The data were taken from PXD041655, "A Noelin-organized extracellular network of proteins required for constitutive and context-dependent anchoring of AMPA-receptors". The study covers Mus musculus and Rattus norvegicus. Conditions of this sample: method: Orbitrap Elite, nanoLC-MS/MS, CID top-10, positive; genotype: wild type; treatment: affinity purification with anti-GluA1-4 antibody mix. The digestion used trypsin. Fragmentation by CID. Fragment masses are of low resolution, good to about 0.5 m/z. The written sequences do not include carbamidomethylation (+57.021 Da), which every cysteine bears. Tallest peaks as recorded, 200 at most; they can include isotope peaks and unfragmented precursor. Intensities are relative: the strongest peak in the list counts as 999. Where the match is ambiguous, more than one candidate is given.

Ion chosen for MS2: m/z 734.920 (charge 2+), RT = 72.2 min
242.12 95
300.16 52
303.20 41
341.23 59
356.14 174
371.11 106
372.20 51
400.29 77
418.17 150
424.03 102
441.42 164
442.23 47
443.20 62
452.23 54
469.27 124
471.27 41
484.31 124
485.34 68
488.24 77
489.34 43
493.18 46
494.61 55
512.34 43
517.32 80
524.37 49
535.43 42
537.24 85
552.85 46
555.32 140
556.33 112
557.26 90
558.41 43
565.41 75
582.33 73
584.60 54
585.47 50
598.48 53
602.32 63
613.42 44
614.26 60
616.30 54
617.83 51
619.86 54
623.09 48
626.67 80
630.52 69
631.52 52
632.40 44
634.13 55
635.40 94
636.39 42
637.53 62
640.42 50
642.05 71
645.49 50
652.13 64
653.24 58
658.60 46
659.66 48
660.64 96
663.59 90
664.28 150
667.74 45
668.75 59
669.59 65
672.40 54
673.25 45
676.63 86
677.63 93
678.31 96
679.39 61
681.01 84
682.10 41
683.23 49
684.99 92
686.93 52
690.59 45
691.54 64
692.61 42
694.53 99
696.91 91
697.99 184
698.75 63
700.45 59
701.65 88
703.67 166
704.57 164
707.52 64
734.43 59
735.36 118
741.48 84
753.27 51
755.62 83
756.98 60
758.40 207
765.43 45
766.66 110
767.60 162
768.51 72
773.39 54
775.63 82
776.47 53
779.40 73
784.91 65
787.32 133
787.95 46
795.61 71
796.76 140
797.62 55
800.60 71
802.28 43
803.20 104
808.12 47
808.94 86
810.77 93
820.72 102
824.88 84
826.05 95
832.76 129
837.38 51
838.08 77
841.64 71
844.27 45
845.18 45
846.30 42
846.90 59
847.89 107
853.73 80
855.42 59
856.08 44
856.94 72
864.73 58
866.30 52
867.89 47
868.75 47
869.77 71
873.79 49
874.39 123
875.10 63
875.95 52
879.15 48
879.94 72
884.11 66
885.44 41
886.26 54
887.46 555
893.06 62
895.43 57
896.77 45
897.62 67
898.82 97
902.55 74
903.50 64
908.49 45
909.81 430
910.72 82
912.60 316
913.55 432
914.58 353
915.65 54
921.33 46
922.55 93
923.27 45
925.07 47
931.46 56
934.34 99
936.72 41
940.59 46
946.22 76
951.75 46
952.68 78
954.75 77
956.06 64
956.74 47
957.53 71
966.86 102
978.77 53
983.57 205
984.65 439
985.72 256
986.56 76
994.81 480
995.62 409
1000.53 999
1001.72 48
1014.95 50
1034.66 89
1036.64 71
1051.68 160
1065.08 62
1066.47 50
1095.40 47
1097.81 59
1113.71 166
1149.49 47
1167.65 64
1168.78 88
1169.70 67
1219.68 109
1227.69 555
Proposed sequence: LQNILEQIVS[Formyl]VGK, probability 0.80
Neutral mass: 1467.825 Da
Fragment assignments: b2 242.12 | y3 303.20 | b3 356.14 | y4 418.17 | b4-NH3 452.23 | b4 469.27 | y5 517.32 | b5 582.33 | y12(2+) 678.31 | y7 758.40 | y8 887.46 | y9 1000.53 | y9 M+1 1001.72 | b9-NH3 1034.66 | b9 1051.68 | y10 1113.71 | y11 1227.69